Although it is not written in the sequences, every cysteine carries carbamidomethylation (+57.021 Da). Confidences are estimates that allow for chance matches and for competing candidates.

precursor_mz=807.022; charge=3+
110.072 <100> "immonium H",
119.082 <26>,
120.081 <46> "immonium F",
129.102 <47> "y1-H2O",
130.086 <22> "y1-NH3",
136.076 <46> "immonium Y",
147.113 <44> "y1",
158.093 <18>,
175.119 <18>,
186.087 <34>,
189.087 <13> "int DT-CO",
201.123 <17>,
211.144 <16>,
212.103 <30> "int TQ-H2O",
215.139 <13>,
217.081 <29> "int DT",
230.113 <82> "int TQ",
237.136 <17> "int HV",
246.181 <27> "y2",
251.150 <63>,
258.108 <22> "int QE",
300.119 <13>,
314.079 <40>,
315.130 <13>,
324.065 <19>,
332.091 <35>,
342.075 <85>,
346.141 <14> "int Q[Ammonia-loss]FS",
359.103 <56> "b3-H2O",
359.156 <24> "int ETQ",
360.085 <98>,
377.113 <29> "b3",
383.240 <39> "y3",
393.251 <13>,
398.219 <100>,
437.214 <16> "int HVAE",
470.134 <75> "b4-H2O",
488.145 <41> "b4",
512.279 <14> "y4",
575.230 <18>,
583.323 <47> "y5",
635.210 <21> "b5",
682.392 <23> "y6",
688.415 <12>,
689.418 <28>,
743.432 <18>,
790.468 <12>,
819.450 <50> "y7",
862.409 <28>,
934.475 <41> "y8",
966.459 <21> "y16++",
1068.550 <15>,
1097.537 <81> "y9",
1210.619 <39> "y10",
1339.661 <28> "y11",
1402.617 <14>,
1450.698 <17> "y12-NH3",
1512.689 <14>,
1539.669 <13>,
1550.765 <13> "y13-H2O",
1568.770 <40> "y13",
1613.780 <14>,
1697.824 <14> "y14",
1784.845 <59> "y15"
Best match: CDTQ[Ammonia-loss]FSETQELYDHVAEHVK (more likely than not)

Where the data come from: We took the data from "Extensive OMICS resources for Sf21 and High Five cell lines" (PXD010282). Organisms in this study: Spodoptera frugiperda and Trichoplusia ni. The sample: strain: Sf21; material: cells; extract: tryptic peptides, high pH reversed-phase prefractionated; method: MaxQuant Andromeda peak list, HCD FTMS. Protease for the digest: trypsin. The software merged each recognised isotope cluster into one peak at charge 1.